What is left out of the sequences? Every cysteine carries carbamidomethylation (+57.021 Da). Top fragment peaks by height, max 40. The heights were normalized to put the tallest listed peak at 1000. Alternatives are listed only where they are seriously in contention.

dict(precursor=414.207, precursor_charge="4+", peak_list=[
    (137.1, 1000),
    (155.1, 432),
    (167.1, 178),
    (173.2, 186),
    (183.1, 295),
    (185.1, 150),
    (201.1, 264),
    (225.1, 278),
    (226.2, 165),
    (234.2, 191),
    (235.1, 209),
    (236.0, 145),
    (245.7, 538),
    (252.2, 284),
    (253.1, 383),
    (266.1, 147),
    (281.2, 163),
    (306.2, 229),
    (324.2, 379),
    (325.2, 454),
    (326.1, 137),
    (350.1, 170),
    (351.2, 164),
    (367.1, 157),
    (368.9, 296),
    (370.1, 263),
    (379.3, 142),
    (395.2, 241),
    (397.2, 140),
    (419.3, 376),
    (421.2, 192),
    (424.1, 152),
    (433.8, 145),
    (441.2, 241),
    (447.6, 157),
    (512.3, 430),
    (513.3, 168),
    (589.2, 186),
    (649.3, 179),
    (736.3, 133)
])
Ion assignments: 137.1 -> y1-18, 155.1 -> y1, 226.2 -> y2, 266.1 -> y3-17, 324.2 -> b3, 325.2 -> y7^2+, 368.9 -> y8^2+, 419.3 -> y9^2+, 421.2 -> b4, 441.2 -> y5, 512.3 -> y6, 513.3 -> y6 isotope, 589.2 -> b6, 649.3 -> y7, 736.3 -> y8
First choice: ADHPPAEVTSHAASGAK(+8.01)
How sure: 0.99
Mods: a heavy SILAC label on K17; Chemical formula: C63[13C]6H108N20[15N]2O25; Calculated mass: 1652.7998 Da; Matched intensity: 47%; Protein match: LIM domain and actin-binding protein 1 (LIMA1, Q9UHB6); Location: 101-117; Protein's organism: Homo sapiens; Precursor neutral mass: 1652.799 Da; Residues whose order the peaks leave open: A1-H3, P5-A6, E7-V8, A13-G15

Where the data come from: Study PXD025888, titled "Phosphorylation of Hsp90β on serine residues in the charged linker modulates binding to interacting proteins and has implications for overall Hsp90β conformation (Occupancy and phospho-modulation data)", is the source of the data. The sample was taken from Homo sapiens. These spectra were measured on Orbitrap Fusion. Fragment m/z values are accurate only to about 0.5.